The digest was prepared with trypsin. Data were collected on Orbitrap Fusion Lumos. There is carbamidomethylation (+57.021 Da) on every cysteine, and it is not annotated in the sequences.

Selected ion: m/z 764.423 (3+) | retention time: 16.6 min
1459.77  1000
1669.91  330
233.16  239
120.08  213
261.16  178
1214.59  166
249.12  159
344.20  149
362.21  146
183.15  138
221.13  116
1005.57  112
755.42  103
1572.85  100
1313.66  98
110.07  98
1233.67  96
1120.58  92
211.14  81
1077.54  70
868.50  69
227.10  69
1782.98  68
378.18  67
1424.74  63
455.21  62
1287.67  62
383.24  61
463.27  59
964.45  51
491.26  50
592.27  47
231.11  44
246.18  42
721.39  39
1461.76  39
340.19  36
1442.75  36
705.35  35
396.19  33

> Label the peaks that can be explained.
246.18: y2 +VK, 383.24: y3 +H, 755.42: y6 +MQL, 868.50: y7 +I, 1005.57: y8 +H, 1120.58: y9 +D, 1233.67: y10 +I, 1459.77: y12 +PE, 1572.85: y13 +L, 1669.91: y14 +P, 1782.98: y15 +L, 261.16: b2 +LF, 362.21: b3 +T, 1442.75: y12-NH3, 721.39: y12-H2O 2+, 344.20: b3-H2O, 491.26: b4-H2O, 233.16: a2, 183.15: int. LP-CO, 211.14: int. LP, 221.13: int. FT-CO, 227.10: int. PE, 231.11: int. FT-H2O, 249.12: int. FT, 340.19: int. LPE, 378.18: int. FTF-H2O, 396.19: int. FTF, 455.21: int. PEID, 592.27: int. PEIDH, 705.35: int. PEIDHI, 110.07: imm H, 120.08: imm F

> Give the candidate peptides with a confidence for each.
LFTFLPLPEIDHIMQLHVK, 0.99

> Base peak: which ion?
The identity of the m/z 1459.77 peak is y12: the last 12 residues (PEIDHIMQLHVK), charge 1+.

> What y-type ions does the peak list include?
y2, y3, y6, y7, y8, y9, y10, y12, y13, y14 and y15.

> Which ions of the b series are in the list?
b2 and b3.

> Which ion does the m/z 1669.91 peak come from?
m/z 1669.91: y14, the last 14 residues (PLPEIDHIMQLHVK), charge 1+.